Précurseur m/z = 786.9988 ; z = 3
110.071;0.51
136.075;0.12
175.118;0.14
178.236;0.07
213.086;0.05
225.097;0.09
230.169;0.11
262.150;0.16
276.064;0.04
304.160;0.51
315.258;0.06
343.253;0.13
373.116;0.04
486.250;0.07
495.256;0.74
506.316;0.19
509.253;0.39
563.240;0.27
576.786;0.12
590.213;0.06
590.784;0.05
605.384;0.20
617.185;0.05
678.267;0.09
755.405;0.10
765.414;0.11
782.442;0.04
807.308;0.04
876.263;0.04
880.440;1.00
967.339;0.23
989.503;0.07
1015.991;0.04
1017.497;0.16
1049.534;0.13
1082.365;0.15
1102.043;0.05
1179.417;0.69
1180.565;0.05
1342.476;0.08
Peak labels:
- y1 +R, 175.118
- y2 +E, 304.160
- y5 +GSD, 563.240
- y6 +D, 678.267
- y7 +E, 807.308
- y8 +C[Carbamidomethyl], 967.339
- y9 +D, 1082.365
- y10 +P, 1179.417
- y10++, 590.213
- y11 +Y, 1342.476
- b1 +[TMT6plex]-I, 343.253
- b2 +Y, 506.316
- b3 +V, 605.384
- b4 +C[Carbamidomethyl], 765.414
- b5 +D, 880.440
- b6 +H, 1017.497
- b6++, 509.253
- b7 +Y, 1180.565
- b7++, 590.784
- a1, 315.258
- a6, 989.503
- internal PD, 213.086
- internal C[Carbamidomethyl]D, 276.064
- internal PDC[Carbamidomethyl], 373.116
- internal PDC[Carbamidomethyl]ED, 617.185
- immonium H, 110.071
- immonium Y, 136.075
- whole tag, 230.169
ID: [TMT6plex]-IYVC[Carbamidomethyl]DHYPDC[Carbamidomethyl]EDGSDER (0.99)
Mods: a TMT 6/10/11-plex tag on the N-terminus, carbamidomethylation on C4 and carbamidomethylation on C10
Chemical formula: C95[13C]4H144N25[15N]O37S2
Error: +0.6 ppm
Explained intensity: 77%
Backbone bonds with an ion: 14 of 16
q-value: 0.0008
From protein: EGF-like domain-containing protein (LRP2, A0ABI8A380)
Species: Felis catus
Order not fixed by the main ion series: G13-D15

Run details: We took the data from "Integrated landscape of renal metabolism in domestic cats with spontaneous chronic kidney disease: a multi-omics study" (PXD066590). Source species: Felis catus. Sample details: material: kidney cortex. Cleavage enzyme: trypsin. Spectra from Orbitrap Fusion Lumos.